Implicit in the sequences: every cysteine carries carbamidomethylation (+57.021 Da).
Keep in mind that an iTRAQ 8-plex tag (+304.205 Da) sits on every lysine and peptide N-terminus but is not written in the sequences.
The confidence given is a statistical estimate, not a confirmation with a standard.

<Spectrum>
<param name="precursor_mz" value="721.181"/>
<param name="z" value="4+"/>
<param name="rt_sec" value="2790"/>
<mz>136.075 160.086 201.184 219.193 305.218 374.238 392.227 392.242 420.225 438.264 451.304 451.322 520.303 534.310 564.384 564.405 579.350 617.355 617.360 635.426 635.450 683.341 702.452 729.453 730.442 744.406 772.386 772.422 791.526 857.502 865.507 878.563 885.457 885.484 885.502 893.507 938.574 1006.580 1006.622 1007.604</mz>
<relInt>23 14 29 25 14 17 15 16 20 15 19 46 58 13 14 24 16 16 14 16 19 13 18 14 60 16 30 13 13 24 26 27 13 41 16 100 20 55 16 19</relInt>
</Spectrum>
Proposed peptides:
1. SQPLYLPPGPAPPSALLSGVALK: 99%
Formula: C121[13C]14H221N31[15N]2O35
Bonds covered: 11 of 22
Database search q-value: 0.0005
Observed mass: 2880.695 Da
Peak identities:
m/z 451.322: y1
m/z 564.405: y2
m/z 635.450: y3
m/z 791.526: y5
m/z 878.563: y6
m/z 938.574: y17²⁺
m/z 392.242: b1
m/z 520.303: b2
m/z 617.355: b3
m/z 730.442: b4
m/z 893.507: b5
m/z 1006.580: b6
m/z 865.507: a5
m/z 420.225: internal PPGPA
m/z 579.350: internal PPSALL
m/z 136.075: imm Y

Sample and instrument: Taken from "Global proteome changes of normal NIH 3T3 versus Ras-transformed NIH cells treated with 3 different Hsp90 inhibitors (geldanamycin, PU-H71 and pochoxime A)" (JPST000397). Sample source (organism): Mus musculus. Sample conditions: material: cultured fibroblast cells; time: 24 h treatment; medium: DMEM with 10% fetal bovine serum; mixed in run: normal NIH-3T3 and Ras-transformed NIH-3T3 cells treated with vehicle (DMSO), geldanamycin, PU-H71 or pochoxime A. Cleavage enzyme: trypsin. Measurements were performed with TripleTOF 5600 as the instrument.